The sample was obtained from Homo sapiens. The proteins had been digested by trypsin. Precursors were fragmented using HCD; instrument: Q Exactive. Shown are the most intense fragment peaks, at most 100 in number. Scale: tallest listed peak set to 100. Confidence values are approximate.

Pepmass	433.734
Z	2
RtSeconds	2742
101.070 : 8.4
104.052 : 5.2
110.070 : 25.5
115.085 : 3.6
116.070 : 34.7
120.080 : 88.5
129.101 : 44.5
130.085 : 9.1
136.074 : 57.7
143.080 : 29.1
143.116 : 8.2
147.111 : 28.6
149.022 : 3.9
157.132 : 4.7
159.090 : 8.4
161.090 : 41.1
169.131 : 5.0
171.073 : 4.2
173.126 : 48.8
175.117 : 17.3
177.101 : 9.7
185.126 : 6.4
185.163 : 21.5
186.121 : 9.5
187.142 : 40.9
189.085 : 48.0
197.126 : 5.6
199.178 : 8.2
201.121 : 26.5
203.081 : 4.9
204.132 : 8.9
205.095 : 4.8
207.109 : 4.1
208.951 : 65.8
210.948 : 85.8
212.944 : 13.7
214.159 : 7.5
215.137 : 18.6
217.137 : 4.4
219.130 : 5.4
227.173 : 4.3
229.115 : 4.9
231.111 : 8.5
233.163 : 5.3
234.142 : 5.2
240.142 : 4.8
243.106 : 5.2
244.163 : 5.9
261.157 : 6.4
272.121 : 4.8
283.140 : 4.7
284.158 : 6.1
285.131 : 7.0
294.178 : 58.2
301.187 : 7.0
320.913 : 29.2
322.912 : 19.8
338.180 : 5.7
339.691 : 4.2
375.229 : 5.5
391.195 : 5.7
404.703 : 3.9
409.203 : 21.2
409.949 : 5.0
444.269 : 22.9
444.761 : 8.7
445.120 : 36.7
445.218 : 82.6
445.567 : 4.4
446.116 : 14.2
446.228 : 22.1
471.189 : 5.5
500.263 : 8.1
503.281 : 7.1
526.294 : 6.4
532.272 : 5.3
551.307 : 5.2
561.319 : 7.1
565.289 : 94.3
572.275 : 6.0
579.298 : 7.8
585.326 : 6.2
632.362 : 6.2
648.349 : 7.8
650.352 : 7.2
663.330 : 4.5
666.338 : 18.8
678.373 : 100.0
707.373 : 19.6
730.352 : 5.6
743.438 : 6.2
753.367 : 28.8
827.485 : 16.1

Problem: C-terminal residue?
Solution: Lysine, written K.

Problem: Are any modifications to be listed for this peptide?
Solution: None to report.

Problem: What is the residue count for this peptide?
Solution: 8 residues.

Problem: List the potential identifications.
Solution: STIGVDFK, probability 0.98

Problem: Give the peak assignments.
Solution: y1 +K (147.111), y2 +F (294.178), y3 +D (409.203), y5 +GV (565.289), y6 +I (678.373), y6²⁺ (339.691), b2 +ST (189.085), y1-H2O (129.101), y1-NH3 (130.085), y3-H2O (391.195), b2-H2O (171.073), b3-H2O (284.158), a2 (161.090), internal GVD (272.121), immonium F (120.080)

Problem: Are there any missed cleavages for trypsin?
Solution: The peptide contains none.

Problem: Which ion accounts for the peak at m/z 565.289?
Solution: The m/z 565.289 peak is y5, meaning the last 5 residues (GVDFK), charge 1+.